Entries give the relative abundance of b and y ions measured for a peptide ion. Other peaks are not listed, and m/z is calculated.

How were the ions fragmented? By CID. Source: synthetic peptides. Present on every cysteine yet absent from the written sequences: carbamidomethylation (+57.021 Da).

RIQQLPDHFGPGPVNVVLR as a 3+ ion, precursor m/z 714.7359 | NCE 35
  1007.5997 | 100.0 = y10
  494.7698 | 79.0 = b8²⁺
  596.8147 | 69.0 = b10²⁺
  950.5782 | 59.0 = y9
  851.4734 | 38.0 = b7
  475.7927 | 37.0 = y9²⁺
  568.3040 | 33.0 = b9²⁺
  639.3937 | 30.0 = b5
  988.5323 | 29.0 = b8
  646.3671 | 20.0 = y12²⁺
  1154.6681 | 20.0 = y11
  673.8518 | 19.0 = b12²⁺
  796.5040 | 19.0 = y7
  703.8806 | 16.0 = y13²⁺
  752.4070 | 13.0 = y14²⁺
  853.5254 | 13.0 = y8
  600.3828 | 11.0 = y5
  828.9339 | 11.0 = b15²⁺
  504.3035 | 8.0 = y10²⁺
  577.8376 | 8.0 = y11²⁺
  984.5443 | 8.0 = b18²⁺
  526.3096 | 7.0 = b4
  645.3411 | 5.0 = b11²⁺
  928.0023 | 5.0 = b17²⁺
  387.2714 | 4.0 = y3
  427.2664 | 4.0 = y8²⁺
  486.3398 | 4.0 = y4
  699.4512 | 4.0 = y6
  993.5496 | 4.0 = y18²⁺
  1135.6007 | 4.0 = b9
  1192.6222 | 4.0 = b10
  288.2030 | 3.0 = y2
  350.2292 | 3.0 = y6²⁺
  398.2510 | 3.0 = b3
  878.4681 | 3.0 = b16²⁺
  300.6950 | 2.0 = y5²⁺
  368.7269 | 2.0 = b6²⁺
  426.2403 | 2.0 = b7²⁺
  736.4464 | 2.0 = b6
  771.9124 | 2.0 = b14²⁺
  808.9490 | 2.0 = y15²⁺
  872.9783 | 1.0 = y16²⁺
  937.0076 | 1.0 = y17²⁺
  1291.7269 | 1.0 = y12

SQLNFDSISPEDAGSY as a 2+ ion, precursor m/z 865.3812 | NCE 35
  825.3261 | 100.0 = y8
  905.4363 | 71.0 = b8
  738.2941 | 31.0 = y7
  992.4683 | 21.0 = b9
  1025.4421 | 9.0 = y10
  705.3203 | 7.0 = b6
  1140.4691 | 7.0 = y11
  590.2933 | 5.0 = b5
  1404.6278 | 4.0 = b13
  792.3522 | 3.0 = b7
  938.4102 | 3.0 = y9
  1287.5376 | 3.0 = y12
  329.1819 | 2.0 = b3
  443.2249 | 2.0 = b4
  512.1987 | 2.0 = y5
  1218.5637 | 2.0 = b11
  1401.5804 | 2.0 = y13
  1333.5907 | 1.0 = b12

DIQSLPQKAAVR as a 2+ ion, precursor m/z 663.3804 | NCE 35
  769.4679 | 100.0 = y7
  605.8669 | 22.0 = y11²⁺
  549.3250 | 16.0 = y10²⁺
  969.5840 | 12.0 = y9
  654.3457 | 11.0 = b6
  444.2089 | 8.0 = b4
  882.5519 | 7.0 = y8
  357.1768 | 4.0 = b3
  544.3566 | 4.0 = y5
  229.1183 | 3.0 = b2
  557.2930 | 3.0 = b5
  385.2376 | 2.0 = y7²⁺
  485.2956 | 2.0 = y9²⁺
  672.4152 | 2.0 = y6
  1097.6426 | 2.0 = y10
  441.7796 | 1.0 = y8²⁺

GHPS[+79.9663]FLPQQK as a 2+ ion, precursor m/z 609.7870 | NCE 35
  1024.4863 | 100.0 = y8
  500.2827 | 96.0 = y4
  195.0876 | 68.0 = b2
  927.4335 | 59.0 = y7
  512.7468 | 53.0 = y8²⁺
  719.2913 | 52.0 = b6
  581.2762 | 40.0 = y9²⁺
  760.4352 | 14.0 = y6
  464.2204 | 10.0 = y7²⁺
  1072.4612 | 8.0 = b9
  275.1714 | 7.0 = y2
  380.7213 | 7.0 = y6²⁺
  459.1388 | 7.0 = b4
  944.4026 | 7.0 = b8
  403.2299 | 4.0 = y3
  472.7049 | 4.0 = b8²⁺
  303.6072 | 3.0 = b5²⁺
  408.6757 | 3.0 = b7²⁺
  292.1404 | 2.0 = b3
  536.7343 | 2.0 = b9²⁺
  613.3668 | 2.0 = y5

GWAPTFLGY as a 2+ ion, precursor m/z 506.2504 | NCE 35
  697.3555 | 100.0 = y6
  773.3981 | 57.7 = b7
  315.1452 | 45.3 = b3
  239.1026 | 42.2 = y2
  830.4196 | 40.2 = b8
  660.3140 | 39.2 = b6
  352.1867 | 33.0 = y3
  499.2551 | 29.9 = y4
  182.0812 | 28.9 = y1
  412.1979 | 27.8 = b4
  600.3028 | 27.8 = y5
  244.1080 | 21.6 = b2
  768.3926 | 6.2 = y7
  513.2456 | 5.2 = b5

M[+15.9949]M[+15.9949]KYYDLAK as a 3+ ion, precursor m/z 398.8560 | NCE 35
  446.2609 | 100.0 = y4
  331.2340 | 54.2 = y3
  609.3243 | 37.5 = y5
  524.2626 | 33.3 = y8²⁺
  432.6670 | 29.2 = b6²⁺
  218.1499 | 25.0 = y2
  450.7449 | 25.0 = y7²⁺
  375.1535 | 20.8 = b5²⁺
  305.1658 | 16.7 = y5²⁺
  386.6974 | 16.7 = y6²⁺
  586.2364 | 12.5 = b4
  147.1128 | 8.3 = y1
  223.6341 | 8.3 = y4²⁺
  293.6218 | 8.3 = b4²⁺
  295.0781 | 8.3 = b2
  423.1730 | 8.3 = b3
  489.2090 | 8.3 = b7²⁺
  772.3876 | 8.3 = y6
  166.1206 | 4.2 = y3²⁺

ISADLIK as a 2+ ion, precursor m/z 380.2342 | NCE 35
  646.3770 | 100.0 = y6
  559.3450 | 98.0 = y5
  201.1234 | 32.0 = b2
  488.3079 | 5.0 = y4
  373.2809 | 4.0 = y3
  147.1128 | 3.0 = y1
  613.3555 | 3.0 = b6
  500.2715 | 2.0 = b5
  260.1969 | 1.0 = y2
  387.1874 | 1.0 = b4

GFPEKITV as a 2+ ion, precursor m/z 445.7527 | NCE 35
  343.7078 | 100.0 = y6²⁺
  773.4192 | 15.0 = b7
  686.4083 | 13.0 = y6
  387.2133 | 12.0 = b7²⁺
  672.3715 | 11.0 = b6
  219.1339 | 8.0 = y2
  431.1925 | 7.0 = b4
  205.0972 | 6.0 = b2
  417.2420 | 2.0 = y7²⁺
  460.3130 | 2.0 = y4
  559.2875 | 2.0 = b5
  589.3555 | 1.0 = y5